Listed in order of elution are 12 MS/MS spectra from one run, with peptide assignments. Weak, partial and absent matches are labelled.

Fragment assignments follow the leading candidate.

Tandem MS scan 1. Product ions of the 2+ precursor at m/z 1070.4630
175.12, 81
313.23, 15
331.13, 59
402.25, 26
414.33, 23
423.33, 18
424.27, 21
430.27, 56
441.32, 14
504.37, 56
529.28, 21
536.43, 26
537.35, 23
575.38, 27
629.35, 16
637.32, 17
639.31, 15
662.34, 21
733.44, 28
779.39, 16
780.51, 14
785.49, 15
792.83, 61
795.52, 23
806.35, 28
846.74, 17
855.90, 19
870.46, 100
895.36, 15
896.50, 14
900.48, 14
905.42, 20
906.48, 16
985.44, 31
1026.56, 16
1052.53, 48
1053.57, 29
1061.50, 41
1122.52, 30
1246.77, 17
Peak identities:
- y1 +R, 175.12
- y4 +PMT, 504.37
- y5 +A, 575.38
- y6 +S, 662.34
- y7 +A, 733.44
- y8 +H, 870.46
- y9 +N[Deamidated], 985.44
- y10 +H, 1122.52
- y14^2, 806.35
- y15^2 +V, 855.90
- y16^2 +V, 905.42
- b3 +SQD, 331.13
- b4 +V, 430.27
- b5 +V, 529.28
- b3-18, 313.23
- a4, 402.25
- prec-18^2, 1061.50
Peptide: SQDVVC[Carbamidomethyl]VDDHN[Deamidated]HASAPMTR
Certainty: 0.99
Modified residues: carbamidomethylation on C6 and deamidation on N11
Calculated monoisotopic mass: 2138.9110 Da
Matched intensity: 57%

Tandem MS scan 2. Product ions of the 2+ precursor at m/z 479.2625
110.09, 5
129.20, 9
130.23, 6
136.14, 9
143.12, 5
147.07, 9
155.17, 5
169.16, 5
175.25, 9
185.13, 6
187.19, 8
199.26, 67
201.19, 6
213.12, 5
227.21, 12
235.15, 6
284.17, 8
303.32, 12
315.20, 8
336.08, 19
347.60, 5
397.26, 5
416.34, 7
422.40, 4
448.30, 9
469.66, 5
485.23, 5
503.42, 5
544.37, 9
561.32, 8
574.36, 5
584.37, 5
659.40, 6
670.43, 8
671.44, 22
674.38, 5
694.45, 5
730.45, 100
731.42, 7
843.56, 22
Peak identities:
- y1 +R, 175.25
- y4 +MAA, 448.30
- y5 +I, 561.32
- y6 +L, 674.38
- b2 +[Delta:H(2)C(2)]-AG, 155.17
- b3 +E, 284.17
- b4 +L, 397.26
- y5-17, 544.37
- y8-17, 843.56
- b7-18, 694.45
Peptide: [Delta:H(2)C(2)]-AGELIMAAR
Certainty: 0.35

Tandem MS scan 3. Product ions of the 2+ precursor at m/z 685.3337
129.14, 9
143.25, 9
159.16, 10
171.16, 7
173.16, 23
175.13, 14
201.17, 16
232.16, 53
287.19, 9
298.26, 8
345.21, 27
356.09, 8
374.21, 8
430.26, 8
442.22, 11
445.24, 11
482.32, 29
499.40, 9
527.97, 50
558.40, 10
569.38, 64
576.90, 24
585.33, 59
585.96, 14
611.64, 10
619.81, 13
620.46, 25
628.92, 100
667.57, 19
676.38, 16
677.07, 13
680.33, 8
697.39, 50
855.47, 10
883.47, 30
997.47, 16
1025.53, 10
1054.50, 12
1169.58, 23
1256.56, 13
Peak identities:
- y1 +R, 175.13
- y2 +G, 232.16
- y3 +I, 345.21
- y4 +H, 482.32
- y5 +S, 569.38
- y6 +Q, 697.39
- y7 +W, 883.47
- y7^2, 442.22
- y8 +N, 997.47
- y8^2, 499.40
- y9 +G, 1054.50
- y9^2, 527.97
- y10 +N[Deamidated], 1169.58
- y10^2, 585.33
- y11 +S, 1256.56
- y11^2, 628.92
- b2 +IS, 201.17
- b9, 1025.53
- y6-17, 680.33
- y11-18^2, 619.81
- b3-18, 298.26
- b4-17, 356.09
- a2, 173.16
- prec-18^2, 676.38
- imm. W, 159.16
Peptide: ISN[Deamidated]GNWQSHIGR
Certainty: 0.99
Modified residues: deamidation on N3
Calculated monoisotopic mass: 1368.6535 Da
Matched intensity: 78%

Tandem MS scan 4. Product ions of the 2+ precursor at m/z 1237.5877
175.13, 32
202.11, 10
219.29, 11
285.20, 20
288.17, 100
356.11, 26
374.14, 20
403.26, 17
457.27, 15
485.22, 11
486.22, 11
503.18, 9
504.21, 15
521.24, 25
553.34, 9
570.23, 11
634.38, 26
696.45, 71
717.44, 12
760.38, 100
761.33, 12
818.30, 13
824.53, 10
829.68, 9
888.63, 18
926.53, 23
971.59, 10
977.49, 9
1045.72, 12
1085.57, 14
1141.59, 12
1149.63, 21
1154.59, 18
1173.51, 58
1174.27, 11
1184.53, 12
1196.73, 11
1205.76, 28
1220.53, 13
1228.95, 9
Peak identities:
- y1 +R, 175.13
- y2 +L, 288.17
- y3 +D, 403.26
- y9, 1149.63
- y16^2, 977.49
- b2 +NS, 202.11
- b4 +TA, 374.14
- b5 +M[Oxidation], 521.24
- b6 +L, 634.38
- b3-18, 285.20
- b4-18, 356.11
- b5-18, 503.18
- b5-17, 504.21
- b7-18, 717.44
- b8-18, 818.30
Peptide: NSTAM[Oxidation]LTTFNEVNM[Dioxidation]KPIMDLR
Certainty: 0.30
Next best: NSTAM[Oxidation]LTTFNEVNMKPIM[Dioxidation]DLR (0.10)

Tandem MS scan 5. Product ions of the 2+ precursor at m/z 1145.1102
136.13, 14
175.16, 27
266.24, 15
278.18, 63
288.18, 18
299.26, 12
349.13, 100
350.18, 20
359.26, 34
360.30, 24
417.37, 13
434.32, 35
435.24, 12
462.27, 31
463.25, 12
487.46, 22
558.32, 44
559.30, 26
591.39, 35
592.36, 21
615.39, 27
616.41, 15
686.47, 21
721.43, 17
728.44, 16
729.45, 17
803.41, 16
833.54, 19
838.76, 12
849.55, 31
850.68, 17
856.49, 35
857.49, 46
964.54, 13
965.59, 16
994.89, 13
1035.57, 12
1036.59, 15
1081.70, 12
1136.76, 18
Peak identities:
- y4, 360.30
- y6 +PT, 558.32
- y7 +G, 615.39
- y8 +A, 686.47
- y9 +F, 833.54
- b5, 462.27
- b6 +E, 591.39
- b7 +H, 728.44
- b8 +K, 856.49
- b19^2, 965.59
- b10-17, 1035.57
- a5, 434.32
- a11, 1081.70
- b5 isotope, 463.25
Peptide: [Delta:H(2)C(2)]-AGLGHEHKPVGSFLFAGPTGVGK
Certainty: 0.30

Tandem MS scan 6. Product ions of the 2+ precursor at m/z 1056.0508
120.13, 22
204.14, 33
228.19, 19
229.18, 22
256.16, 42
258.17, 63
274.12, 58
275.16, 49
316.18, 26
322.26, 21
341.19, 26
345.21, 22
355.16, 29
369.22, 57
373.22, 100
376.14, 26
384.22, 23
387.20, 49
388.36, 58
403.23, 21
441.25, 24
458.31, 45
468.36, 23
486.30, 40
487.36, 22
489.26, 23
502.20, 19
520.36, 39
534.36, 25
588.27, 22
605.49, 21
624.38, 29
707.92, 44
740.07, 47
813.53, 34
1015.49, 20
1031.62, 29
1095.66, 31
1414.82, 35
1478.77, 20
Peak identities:
- y2 +GK, 204.14
- y4 +IA, 388.36
- y5 +V, 487.36
- y6 +H, 624.38
- y11, 1095.66
- y15, 1478.77
- y15^2, 740.07
- y16^2 +F, 813.53
- b2 +LN[Deamidated], 229.18
- b3 +S, 316.18
- b4 +A, 387.20
- b5 +V, 486.30
- y3-17, 258.17
- b4-18, 369.22
- b5-18, 468.36
- a5, 458.31
- a6, 605.49
- imm. F, 120.13
Peptide: LN[Deamidated]SAVFPSAQGGPLM[Oxidation]HVIAGK
Certainty: 0.95
Modified residues: deamidation on N2 and oxidation on M15
Calculated monoisotopic mass: 2110.0881 Da
Matched intensity: 47%

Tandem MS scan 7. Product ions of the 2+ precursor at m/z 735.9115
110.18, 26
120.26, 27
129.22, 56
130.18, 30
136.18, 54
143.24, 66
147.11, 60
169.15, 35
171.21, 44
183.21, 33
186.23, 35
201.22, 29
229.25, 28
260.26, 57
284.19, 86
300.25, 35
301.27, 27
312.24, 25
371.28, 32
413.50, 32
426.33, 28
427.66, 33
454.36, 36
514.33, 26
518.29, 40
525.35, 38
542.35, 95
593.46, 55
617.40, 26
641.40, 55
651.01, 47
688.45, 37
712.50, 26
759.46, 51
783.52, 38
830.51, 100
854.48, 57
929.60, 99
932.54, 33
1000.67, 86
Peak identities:
- y1 +K, 147.11
- y2 +L, 260.26
- y4 +EE, 518.29
- y5 +V, 617.40
- y6 +A, 688.45
- y7 +A, 759.46
- y8 +A, 830.51
- y9 +V, 929.60
- y10 +A, 1000.67
- y11^2 +K[Carbamidomethyl], 593.46
- y12^2 +D, 651.01
- b2 +GI, 171.21
- b5 +DK[Carbamidomethyl]A, 542.35
- b6 +V, 641.40
- b7 +A, 712.50
- b8 +A, 783.52
- b9 +A, 854.48
- y1-18, 129.22
- b5-17, 525.35
- a2, 143.24
- a5, 514.33
Peptide: GIDK[Carbamidomethyl]AVAAAVEELK
Certainty: 0.75

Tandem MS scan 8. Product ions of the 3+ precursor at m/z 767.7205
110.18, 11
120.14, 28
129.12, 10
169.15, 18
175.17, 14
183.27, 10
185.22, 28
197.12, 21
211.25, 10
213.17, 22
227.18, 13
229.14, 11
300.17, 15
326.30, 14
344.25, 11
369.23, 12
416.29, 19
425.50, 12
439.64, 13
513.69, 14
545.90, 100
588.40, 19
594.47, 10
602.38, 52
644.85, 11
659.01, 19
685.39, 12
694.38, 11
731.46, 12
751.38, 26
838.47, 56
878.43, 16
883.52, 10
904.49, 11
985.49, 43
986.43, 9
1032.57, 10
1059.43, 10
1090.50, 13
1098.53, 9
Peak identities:
- y1 +R, 175.17
- y3 +IQ, 416.29
- y5 +YD, 694.38
- y6 +G, 751.38
- y7 +S, 838.47
- y8 +F, 985.49
- y9 +L, 1098.53
- b2 +[Delta:H(2)C(2)]-LG, 197.12
- b3 +M[Oxidation], 344.25
- b4^2 +L, 229.14
- b6 +HH, 731.46
- b7 +F, 878.43
- b9 +PD, 1090.50
- b9^2, 545.90
- b10^2 +L, 602.38
- b11^2 +L, 659.01
- a2, 169.15
- b7^2 or b11^3, 439.64
- imm. H, 110.18
- imm. F, 120.14
- y8 isotope, 986.43
Peptide: [Delta:H(2)C(2)]-LGM[Oxidation]LHHFPDLLFSGYDIQR
Certainty: 0.85
Modified residues: an acetaldehyde adduct on the N-terminus and oxidation on M3
Calculated monoisotopic mass: 2300.1412 Da
Matched intensity: 67%

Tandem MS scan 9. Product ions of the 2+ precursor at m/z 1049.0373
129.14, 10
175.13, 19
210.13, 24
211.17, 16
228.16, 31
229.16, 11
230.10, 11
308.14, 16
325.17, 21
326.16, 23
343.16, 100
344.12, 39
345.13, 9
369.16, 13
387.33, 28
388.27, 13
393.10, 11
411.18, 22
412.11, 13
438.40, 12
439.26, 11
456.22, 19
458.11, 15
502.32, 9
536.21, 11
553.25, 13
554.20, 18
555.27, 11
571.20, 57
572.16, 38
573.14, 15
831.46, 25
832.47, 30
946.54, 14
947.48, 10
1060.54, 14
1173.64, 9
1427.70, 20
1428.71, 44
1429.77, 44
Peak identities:
- y1 +R, 175.13
- y3 +VL, 387.33
- y4 +D, 502.32
- y7 +SEI, 831.46
- y8 +D, 946.54
- y13, 1427.70
- b2 +[Acetyl]-AN, 228.16
- b3 +D, 343.16
- b4 +I, 456.22
- b5 +D, 571.20
- b2-18, 210.13
- b3-18, 325.17
- b3-17, 326.16
- b5-18, 553.25
- b5-17, 554.20
- y8 isotope, 947.48
Peptide: [Acetyl]-ANDIDVPSALIDSEIDVLR
Certainty: 0.40

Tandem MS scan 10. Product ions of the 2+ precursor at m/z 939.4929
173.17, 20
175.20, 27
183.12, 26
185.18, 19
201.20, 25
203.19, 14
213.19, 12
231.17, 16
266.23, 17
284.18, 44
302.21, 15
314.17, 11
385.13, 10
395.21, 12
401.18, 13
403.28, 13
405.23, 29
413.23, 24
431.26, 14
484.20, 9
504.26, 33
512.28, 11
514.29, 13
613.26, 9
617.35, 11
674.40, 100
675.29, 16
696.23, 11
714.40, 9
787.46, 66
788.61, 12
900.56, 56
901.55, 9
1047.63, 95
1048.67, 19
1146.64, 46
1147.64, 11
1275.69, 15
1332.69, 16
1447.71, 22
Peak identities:
- y1 +R, 175.20
- y3 +TE, 405.23
- y4 +V, 504.26
- y5 +L, 617.35
- y6 +G, 674.40
- y7 +L, 787.46
- y8 +L, 900.56
- y9 +F, 1047.63
- y10 +V, 1146.64
- y11 +E, 1275.69
- y12 +G, 1332.69
- y13 +N[Deamidated], 1447.71
- b2 +VT, 201.20
- b3 +T, 302.21
- b4 +E, 431.26
- b2-18, 183.12
- b3-18, 284.18
- b4-18, 413.23
- b7-18, 714.40
- a2, 173.17
- a4, 403.28
- y6 isotope, 675.29
- y7 isotope, 788.61
- y8 isotope, 901.55
- y9 isotope, 1048.67
- y10 isotope, 1147.64
Peptide: VTTEN[Deamidated]GEVFLLGLVTER
Certainty: 0.99
Modified residues: deamidation on N5
Calculated monoisotopic mass: 1876.9782 Da
Matched intensity: 81%

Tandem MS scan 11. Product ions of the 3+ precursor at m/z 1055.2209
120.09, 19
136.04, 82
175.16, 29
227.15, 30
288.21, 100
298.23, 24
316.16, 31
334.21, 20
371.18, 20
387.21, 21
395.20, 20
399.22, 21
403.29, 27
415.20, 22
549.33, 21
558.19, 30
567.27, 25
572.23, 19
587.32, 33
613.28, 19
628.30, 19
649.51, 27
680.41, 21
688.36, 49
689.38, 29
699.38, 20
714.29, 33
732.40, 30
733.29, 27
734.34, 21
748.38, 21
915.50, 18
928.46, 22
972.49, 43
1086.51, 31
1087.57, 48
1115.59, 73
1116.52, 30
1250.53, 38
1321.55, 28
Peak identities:
- y1 +R, 175.16
- y2 +L, 288.21
- y3 +D, 403.29
- y5 +AL, 587.32
- y6 +T, 688.36
- y8 +NL, 915.50
- y9 +G, 972.49
- y10 +N[Deamidated], 1087.57
- y11 +Y, 1250.53
- y12 +A, 1321.55
- b3 +LSD, 316.16
- b4 +V, 415.20
- b7 +DTT, 732.40
- b9 +PV, 928.46
- b13^2, 649.51
- b15^2 +VV, 748.38
- b3-18, 298.23
- b6-18, 613.28
- b7-18, 714.29
- a4, 387.21
- imm. Y, 136.04
Peptide: LSDVDTTPVVVNGVVYALAYN[Deamidated]GNLTALDLR
Certainty: 0.90
Modified residues: deamidation on N21
Calculated monoisotopic mass: 3162.6449 Da
Matched intensity: 60%

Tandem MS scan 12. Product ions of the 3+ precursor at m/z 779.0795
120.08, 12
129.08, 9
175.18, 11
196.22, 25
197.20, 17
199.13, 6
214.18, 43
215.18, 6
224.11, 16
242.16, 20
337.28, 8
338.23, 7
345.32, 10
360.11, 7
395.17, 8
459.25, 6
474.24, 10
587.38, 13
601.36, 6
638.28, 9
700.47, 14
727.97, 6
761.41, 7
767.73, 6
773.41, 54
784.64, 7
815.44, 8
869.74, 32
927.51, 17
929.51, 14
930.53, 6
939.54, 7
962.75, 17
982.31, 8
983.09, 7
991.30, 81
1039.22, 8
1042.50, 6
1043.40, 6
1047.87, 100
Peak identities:
- y1 +R, 175.18
- y3 +AV, 345.32
- y4 +E, 474.24
- y5 +I, 587.38
- y6 +L, 700.47
- y7 +D, 815.44
- y8 +N, 929.51
- y9 +L, 1042.50
- y12^2 +FQD[Cation:Na], 727.97
- y13^2 +I, 784.64
- y15^2 +GL, 869.74
- y17^2 +AD, 962.75
- y18^2 +G, 991.30
- y19^2 +I, 1047.87
- b2 +QI, 242.16
- b2-18, 224.11
- b3-18, 337.28
- b4-17, 395.17
- a2, 214.18
- b7-17 or b12-18^2, 638.28
- prec-18^3, 773.41
- imm. F, 120.08
- y8 isotope, 930.53
Peptide: QIIGADGLIFQDLNDLIEAVR with a sodium ion in place of a proton (+21.982 Da); the site is not settled
Certainty: 0.90

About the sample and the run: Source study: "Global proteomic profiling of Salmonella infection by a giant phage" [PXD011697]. The sample: organism: Salmonella enterica serovar Typhimurium; material: cells; medium: M9CA medium with glucose. Enzyme used for proteolysis: trypsin. Tandem mass spectra were obtained on Orbitrap Fusion Lumos. Low-resolution MS/MS; allow 0.5 m/z on fragment masses.